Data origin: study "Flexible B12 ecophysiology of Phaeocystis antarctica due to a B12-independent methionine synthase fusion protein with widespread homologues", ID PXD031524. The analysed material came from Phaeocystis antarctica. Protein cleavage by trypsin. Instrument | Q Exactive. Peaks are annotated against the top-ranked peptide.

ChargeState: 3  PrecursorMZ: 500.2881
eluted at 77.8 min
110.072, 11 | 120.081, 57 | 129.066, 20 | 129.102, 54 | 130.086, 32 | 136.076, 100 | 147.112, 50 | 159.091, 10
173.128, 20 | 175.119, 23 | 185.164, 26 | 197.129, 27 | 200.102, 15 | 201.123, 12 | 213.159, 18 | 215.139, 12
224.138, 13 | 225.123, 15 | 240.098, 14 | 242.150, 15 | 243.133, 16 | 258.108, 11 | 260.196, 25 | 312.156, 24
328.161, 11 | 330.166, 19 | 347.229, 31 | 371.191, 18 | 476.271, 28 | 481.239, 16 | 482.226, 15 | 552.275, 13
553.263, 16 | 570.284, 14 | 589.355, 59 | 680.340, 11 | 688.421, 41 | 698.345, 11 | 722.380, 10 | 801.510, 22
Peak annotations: 147.11 = y1 +K, 260.20 = y2 +I, 347.23 = y3 +S, 476.27 = y4 +E, 589.36 = y5 +I, 688.42 = y6 +V, 801.51 = y7 +L, 242.15 = b2 +QL, 371.19 = b3 +E, 570.28 = b5 +QA, 698.35 = b6 +Q, 129.10 = y1-H2O, 130.09 = y1-NH3, 224.14 = b2-H2O, 225.12 = b2-NH3, 481.24 = b4-H2O, 482.23 = b4-NH3, 552.28 = b5-H2O, 553.26 = b5-NH3, 680.34 = b6-H2O, 173.13 = int(SI-CO), 185.16 = int(LV-CO), 200.10 = int(QA), 201.12 = int(SI), 213.16 = int(LV), 215.14 = int(LE-CO), 240.10 = int(EQ-H2O), 243.13 = int(LE), 258.11 = int(EQ), 312.16 = int(IES-H2O), 328.16 = int(QAQ), 330.17 = int(IES)
Candidate sequences:
1. QLEQAQLVIESIK: 0.99
Formula: C66H115N17O22 | Cleavages seen: 10 of 12 | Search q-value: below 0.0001 | From protein: ATP synthase CF0 B subunit (atpF, G9FIC4) | Protein positions: 81-93 | Species: Phaeocystis antarctica | Observed mass: 1497.842 Da | Order taken from the database: Q1-L2, Q4-A5